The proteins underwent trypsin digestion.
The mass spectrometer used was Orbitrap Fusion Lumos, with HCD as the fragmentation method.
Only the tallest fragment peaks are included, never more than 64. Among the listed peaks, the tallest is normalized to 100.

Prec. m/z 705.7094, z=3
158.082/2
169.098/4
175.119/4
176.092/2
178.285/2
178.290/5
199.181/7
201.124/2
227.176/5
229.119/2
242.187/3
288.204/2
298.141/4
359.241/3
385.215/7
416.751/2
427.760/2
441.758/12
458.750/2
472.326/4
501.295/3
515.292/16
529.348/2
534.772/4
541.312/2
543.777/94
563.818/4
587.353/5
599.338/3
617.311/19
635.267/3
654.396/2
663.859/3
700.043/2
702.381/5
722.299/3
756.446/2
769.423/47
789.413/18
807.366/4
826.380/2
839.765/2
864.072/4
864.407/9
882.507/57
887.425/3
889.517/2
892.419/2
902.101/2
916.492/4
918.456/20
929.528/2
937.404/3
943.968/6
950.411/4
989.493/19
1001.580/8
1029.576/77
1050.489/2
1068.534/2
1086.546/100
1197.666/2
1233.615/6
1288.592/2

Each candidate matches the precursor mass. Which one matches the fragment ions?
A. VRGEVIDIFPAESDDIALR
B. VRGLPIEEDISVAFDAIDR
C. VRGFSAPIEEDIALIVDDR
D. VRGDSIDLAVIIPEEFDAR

Answer: A

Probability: 0.99
Interpreted peaks:
y(1)	175.119
y(2)	288.204
y(3)	359.241
y(4)	472.326
y(5)	587.353
y(6)	702.381
y(7)	789.413
y(8)	918.456
y(9)	989.493
y(10)	1086.546
y(10)(2+)	543.777
y(11)	1233.615
y(11)(2+)	617.311
b(5)	541.312
b(6)	654.396
b(7)	769.423
b(7)(2+)	385.215
b(8)	882.507
b(8)(2+)	441.758
b(9)	1029.576
b(9)(2+)	515.292
b(10)(2+)	563.818
b(11)	1197.666
b(11)(2+)	599.338
b(12)(2+)	663.859
y(10)-18	1068.534
y(10)-18(2+)	534.772
a(9)	1001.580
internal PA	169.098
internal EV-28	201.124
internal EV	229.119
internal PAE	298.141